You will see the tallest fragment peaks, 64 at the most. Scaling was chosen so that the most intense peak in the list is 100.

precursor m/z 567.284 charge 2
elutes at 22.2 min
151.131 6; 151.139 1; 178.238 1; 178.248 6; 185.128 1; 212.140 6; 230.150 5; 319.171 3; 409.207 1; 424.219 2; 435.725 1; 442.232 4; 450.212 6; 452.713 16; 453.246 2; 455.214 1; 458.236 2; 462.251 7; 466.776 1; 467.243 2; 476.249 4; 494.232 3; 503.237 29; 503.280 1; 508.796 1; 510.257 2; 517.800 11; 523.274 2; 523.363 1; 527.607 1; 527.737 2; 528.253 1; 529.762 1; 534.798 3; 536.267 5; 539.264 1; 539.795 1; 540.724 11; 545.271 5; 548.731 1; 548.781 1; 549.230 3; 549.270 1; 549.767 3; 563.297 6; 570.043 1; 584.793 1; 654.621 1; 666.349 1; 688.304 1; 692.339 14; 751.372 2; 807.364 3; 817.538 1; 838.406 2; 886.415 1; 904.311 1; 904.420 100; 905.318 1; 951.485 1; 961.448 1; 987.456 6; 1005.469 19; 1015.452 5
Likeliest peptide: KTPDEIMSGR
Reliability: very strong, 99%
Alternatives: -
Bonds covered: 7 of 9 | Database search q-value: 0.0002 | Protein: Transcription factor ETV6 (ETV6, P41212) | Location: 421-430
Peaks accounted for:
mz,ion
904.420,y8
503.237,y9^2+
1005.469,y9
452.713,y8^2+
692.339,y6
212.140,b2-H2O
987.456,y9-H2O
450.212,y4
563.297,y5
230.150,b2
442.232,b4
494.232,y9-H2O^2+
807.364,y7
319.171,y3
424.219,b4-H2O
666.349,b6-H2O
455.214,internal-PDEI
886.415,y8-H2O

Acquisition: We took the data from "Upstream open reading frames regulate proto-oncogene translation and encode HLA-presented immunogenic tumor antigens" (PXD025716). The biological source of the sample is Homo sapiens. Sample details: material: CD34-enriched hematopoietic progenitor cells from mobilized blood; clinical group: benign (no hematological malignancy); extract: HLA class I peptides (W6/32 immunoaffinity); method: nano-LC-MS/MS, Orbitrap Fusion Lumos, CID, positive. The experiment did not involve protease digestion of the sample. MS2 fragmentation method: CID.